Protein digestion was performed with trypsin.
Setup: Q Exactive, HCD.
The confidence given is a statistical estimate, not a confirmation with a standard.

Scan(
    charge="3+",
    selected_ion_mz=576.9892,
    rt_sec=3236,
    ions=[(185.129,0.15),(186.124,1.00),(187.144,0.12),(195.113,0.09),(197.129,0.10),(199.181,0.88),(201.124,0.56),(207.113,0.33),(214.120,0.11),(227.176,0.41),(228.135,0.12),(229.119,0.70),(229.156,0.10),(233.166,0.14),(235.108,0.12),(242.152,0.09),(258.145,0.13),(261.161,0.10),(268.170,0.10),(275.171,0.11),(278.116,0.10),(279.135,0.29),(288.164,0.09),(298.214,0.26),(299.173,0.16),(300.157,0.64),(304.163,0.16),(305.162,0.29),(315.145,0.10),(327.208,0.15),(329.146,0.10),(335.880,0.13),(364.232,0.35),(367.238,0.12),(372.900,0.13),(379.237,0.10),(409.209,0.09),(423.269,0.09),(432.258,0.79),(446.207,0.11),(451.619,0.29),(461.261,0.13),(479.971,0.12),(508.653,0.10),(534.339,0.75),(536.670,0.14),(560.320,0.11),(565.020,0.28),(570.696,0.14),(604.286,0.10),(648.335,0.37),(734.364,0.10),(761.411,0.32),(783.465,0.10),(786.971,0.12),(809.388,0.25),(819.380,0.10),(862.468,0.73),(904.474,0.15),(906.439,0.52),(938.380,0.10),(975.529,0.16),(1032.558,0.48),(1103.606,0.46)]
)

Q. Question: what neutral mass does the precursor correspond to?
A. 1727.946 Da, calculated as (m/z − 1.00728) × 3.

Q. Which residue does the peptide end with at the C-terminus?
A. Lysine, symbol K.

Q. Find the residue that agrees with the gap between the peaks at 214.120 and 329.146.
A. That is a gap of 115.026, so it matches aspartate (D) (residue mass 115.027).

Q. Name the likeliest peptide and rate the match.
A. NVDLALAGITITDERK (prob. 99%)

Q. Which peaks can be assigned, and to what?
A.
186.124 a(2)+
214.120 b(2)+
242.152 internal-LAG
298.214 internal-LAL
300.157 internal-DLA
329.146 b(3)+
432.258 y(3)+
648.335 y(5)+
761.411 y(6)+
862.468 y(7)+
975.529 y(8)+
1032.558 y(9)+
1103.606 y(10)+

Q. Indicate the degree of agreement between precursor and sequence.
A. +2.3 ppm, based on a calculated m/z of 576.9879.